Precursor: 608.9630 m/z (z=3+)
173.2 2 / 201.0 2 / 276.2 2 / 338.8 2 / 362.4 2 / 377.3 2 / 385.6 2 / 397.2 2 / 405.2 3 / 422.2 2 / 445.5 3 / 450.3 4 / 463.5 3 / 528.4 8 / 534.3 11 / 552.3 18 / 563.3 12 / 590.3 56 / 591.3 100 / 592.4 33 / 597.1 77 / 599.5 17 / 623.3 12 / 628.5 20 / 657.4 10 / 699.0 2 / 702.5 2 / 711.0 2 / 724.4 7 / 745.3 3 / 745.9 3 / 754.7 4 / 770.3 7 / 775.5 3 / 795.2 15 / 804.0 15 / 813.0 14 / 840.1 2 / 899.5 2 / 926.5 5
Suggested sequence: SLVEDLLEDSTAFEEK
ID confidence: near certain
Lower-ranked matches: none close
Mods: none
Theoretical neutral mass: 1823.8677 Da
Precursor mass error: -0.3 ppm
Share of listed intensity explained: 29%
Bonds covered: 10 of 15
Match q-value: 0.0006
Precursor neutral mass: 1823.867 Da
Fragment ions: 405.2 [y3+] | 450.3 [b8++] | 528.4 [y9++] | 534.3 [y4-H2O+] | 552.3 [y4+] | 623.3 [y5+] | 628.5 [b12-H2O++] | 657.4 [b6+] | 724.4 [y6+] | 770.3 [b7+] | 775.5 [b14++] | 804.0 [y14-H2O++] | 813.0 [y14++] | 840.1 [b15++] | 899.5 [b8+] | 926.5 [y8+]

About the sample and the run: The sample was taken from Arabidopsis thaliana. Cleaved with trypsin. Instrument used: LTQ Orbitrap Velos. Fragment m/z values are accurate only to about 0.5.